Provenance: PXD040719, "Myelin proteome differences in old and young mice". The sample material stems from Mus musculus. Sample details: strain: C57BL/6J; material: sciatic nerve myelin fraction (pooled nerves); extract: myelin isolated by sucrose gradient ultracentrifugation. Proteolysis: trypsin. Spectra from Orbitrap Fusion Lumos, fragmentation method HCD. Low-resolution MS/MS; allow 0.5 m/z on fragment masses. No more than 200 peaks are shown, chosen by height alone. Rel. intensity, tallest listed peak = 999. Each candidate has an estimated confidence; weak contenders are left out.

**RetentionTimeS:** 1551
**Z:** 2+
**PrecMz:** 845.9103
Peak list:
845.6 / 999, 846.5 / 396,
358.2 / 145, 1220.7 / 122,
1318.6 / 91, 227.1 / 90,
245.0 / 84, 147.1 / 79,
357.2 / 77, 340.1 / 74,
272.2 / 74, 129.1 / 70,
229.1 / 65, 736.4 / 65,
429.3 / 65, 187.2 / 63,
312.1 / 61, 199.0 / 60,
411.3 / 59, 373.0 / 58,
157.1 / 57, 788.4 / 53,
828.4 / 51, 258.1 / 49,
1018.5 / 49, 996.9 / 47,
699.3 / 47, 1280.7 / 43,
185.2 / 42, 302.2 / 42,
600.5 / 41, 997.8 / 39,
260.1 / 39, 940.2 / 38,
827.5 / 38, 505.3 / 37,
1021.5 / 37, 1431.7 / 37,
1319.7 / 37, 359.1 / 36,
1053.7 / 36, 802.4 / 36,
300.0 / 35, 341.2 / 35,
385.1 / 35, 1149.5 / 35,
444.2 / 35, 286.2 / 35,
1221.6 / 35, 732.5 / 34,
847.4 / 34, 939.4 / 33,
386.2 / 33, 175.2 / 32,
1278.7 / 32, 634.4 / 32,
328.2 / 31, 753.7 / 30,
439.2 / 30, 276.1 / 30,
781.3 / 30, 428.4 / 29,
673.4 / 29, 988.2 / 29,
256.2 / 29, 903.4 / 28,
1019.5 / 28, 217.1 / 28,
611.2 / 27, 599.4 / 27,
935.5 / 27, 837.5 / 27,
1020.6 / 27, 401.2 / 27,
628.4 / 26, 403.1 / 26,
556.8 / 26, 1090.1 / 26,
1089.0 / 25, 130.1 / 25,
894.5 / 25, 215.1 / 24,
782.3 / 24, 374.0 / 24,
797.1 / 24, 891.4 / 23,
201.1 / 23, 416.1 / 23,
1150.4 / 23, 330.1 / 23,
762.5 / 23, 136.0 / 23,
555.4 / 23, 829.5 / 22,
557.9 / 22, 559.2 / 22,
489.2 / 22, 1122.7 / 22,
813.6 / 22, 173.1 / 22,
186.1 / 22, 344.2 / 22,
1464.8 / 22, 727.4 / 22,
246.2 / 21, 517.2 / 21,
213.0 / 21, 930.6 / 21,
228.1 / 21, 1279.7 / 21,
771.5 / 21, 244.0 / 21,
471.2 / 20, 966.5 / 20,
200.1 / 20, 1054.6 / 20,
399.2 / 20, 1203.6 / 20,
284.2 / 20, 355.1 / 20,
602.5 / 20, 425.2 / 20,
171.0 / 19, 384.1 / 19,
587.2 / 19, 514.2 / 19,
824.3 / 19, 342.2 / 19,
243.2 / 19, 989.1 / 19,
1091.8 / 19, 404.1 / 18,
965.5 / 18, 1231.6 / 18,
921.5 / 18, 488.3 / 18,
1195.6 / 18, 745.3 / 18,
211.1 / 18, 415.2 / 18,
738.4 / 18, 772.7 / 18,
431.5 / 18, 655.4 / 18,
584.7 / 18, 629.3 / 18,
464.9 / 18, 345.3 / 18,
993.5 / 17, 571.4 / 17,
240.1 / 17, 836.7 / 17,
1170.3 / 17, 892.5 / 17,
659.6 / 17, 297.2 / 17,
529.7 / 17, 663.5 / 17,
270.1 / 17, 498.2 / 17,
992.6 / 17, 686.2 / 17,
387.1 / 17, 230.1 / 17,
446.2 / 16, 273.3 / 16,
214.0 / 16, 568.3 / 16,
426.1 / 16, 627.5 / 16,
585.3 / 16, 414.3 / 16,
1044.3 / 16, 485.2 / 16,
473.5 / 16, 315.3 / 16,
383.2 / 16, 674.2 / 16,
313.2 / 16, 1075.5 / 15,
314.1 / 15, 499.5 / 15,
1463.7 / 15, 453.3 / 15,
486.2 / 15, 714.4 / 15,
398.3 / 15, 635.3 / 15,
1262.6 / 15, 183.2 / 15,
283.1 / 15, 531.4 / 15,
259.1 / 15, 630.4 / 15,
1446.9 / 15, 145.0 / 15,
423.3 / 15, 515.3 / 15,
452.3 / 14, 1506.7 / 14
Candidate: DRVNDVCTN[+0.9840]GQDLIK 0.98
Matched intensity: 11%
Cleavages seen: 11 of 14
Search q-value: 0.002
Protein match: Spectrin alpha chain, non-erythrocytic 1 (Sptan1, P16546)
Residues: 1924-1938
Neutral mass: 1689.806 Da
Fragment matches:
129.1: y1-18
147.1: y1
243.2: y2-17
260.1: y2
272.2: b2
485.2: b4
488.3: y4
655.4: y6-18
673.4: y6
699.3: b6
788.4: y7
802.4: b7
903.4: b8
1018.5: b9
1019.5: b9 M+1
1075.5: b10
1203.6: b11
1318.6: b12
1319.7: b12 M+1
1431.7: b13